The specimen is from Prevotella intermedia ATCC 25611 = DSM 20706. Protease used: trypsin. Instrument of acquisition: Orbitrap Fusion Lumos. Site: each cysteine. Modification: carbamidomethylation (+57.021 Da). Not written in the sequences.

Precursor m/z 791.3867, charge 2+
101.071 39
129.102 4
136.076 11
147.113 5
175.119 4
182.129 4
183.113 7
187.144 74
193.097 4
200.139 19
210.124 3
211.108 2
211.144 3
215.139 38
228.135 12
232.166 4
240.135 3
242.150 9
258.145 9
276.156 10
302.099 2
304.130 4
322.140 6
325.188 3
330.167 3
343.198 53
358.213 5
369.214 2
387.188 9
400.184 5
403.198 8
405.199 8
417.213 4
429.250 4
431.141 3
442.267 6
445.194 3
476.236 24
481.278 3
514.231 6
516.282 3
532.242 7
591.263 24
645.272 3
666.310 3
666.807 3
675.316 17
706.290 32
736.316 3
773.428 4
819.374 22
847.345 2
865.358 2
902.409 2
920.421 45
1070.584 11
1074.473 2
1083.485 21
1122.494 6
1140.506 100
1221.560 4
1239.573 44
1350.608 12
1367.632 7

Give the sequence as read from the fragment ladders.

The 2+ precursor at m/z 791.3867 corresponds to a neutral mass of 1580.759 Da.

y ladder, read from the C-terminal end, beginning with water plus a proton (19.018):
y1 147.113: +128.095 = K
y2 276.156: +129.043 = E
y3 405.199: +129.043 = E
y4 476.236: +71.037 = A
y5 591.263: +115.027 = D
y6 706.290: +115.027 = D
y7 819.374: +113.084 = L/I
y8 920.421: +101.047 = T
y9 1083.485: +163.064 = Y
y10 1140.506: +57.021 = G
y11 1239.573: +99.067 = V
y12 1367.632: +128.059 = Q
From the final y ion to the full peptide (MH+): 214.13 = possibly L/I + T

b ions in order from the N-terminus, measured from a proton (1.007):
b2 215.139: +214.132 = possibly L/I + T
b3 343.198: +128.059 = Q
b4 442.267: +99.069 = V

Together the steps give (214.132 Da)QVGYTLDDAEEK, with each open stretch written as its mass. Mass does not tell L from I, so L stands for either.

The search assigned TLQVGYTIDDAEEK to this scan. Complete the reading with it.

214.132 = TL (calculated 214.132)
Total: 1580.757 Da calculated, 1580.759 Da from the precursor.

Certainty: high, 99%
Labelled peaks:
147.113	y1
276.156	y2
405.199	y3
476.236	y4
591.263	y5
706.290	y6
819.374	y7
920.421	y8
1083.485	y9
1140.506	y10
1239.573	y11
1367.632	y12
215.139	b2
343.198	b3
442.267	b4
129.102	y1-H2O
258.145	y2-H2O
387.188	y3-H2O
902.409	y8-H2O
1122.494	y10-H2O
1221.560	y11-H2O
1350.608	y12-NH3
675.316	y12-H2O^2
325.188	b3-H2O
481.278	b5-H2O
187.144	a2
200.139	int. QV-CO
228.135	int. QV
242.150	int. LQ
302.099	int. DDA
304.130	int. GYT-H2O
322.140	int. GYT
330.167	int. TID
431.141	int. DDAE
445.194	int. TIDD
101.071	immonium Q
136.076	immonium Y